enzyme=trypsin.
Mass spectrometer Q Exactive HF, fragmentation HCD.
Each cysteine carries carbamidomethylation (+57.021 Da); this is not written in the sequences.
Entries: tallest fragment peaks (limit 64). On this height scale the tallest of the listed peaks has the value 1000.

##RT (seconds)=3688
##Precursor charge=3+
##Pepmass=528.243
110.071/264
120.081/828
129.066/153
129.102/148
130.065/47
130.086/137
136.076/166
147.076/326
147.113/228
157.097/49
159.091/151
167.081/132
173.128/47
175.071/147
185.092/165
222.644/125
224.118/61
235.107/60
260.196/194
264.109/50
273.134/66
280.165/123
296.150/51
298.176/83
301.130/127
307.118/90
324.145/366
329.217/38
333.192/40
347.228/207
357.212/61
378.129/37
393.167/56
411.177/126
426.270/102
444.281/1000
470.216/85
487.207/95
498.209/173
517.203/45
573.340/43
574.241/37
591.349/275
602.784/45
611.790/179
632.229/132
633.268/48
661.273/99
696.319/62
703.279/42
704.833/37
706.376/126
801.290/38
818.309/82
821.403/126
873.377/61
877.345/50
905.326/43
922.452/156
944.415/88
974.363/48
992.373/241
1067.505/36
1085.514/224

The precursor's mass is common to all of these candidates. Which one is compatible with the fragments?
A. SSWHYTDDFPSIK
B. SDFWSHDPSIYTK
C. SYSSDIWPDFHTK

Candidate A: SSWHYTDDFPSIK.

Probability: 0.99
Matched peaks:
110.071  immonium H
120.081  immonium F
129.102  y1-H2O
130.086  y1-NH3
136.076  immonium Y
147.076  a2
147.113  y1
157.097  PS-CO internal
159.091  immonium W
167.081  PS-H2O internal
175.071  b2
185.092  PS internal
222.644  y4 2+
260.196  y2
273.134  HY-CO internal
280.165  PSI-H2O internal
296.150  WH-CO internal
298.176  PSI internal
301.130  HY internal
324.145  WH internal
329.217  y3-H2O
347.228  y3
378.129  DDF internal
393.167  SWH-H2O internal
411.177  SWH internal
426.270  y4-H2O
444.281  y4
470.216  a4
487.207  WHY internal
498.209  b4
517.203  HYTD internal
573.340  y5-H2O
574.241  SWHY internal
591.349  y5
602.784  y10-H2O 2+
611.790  y10 2+
661.273  b5
696.319  y11-NH3 2+
704.833  y11 2+
706.376  y6
821.403  y7
877.345  b7
922.452  y8
974.363  b8-H2O
992.373  b8
1067.505  y9-H2O
1085.514  y9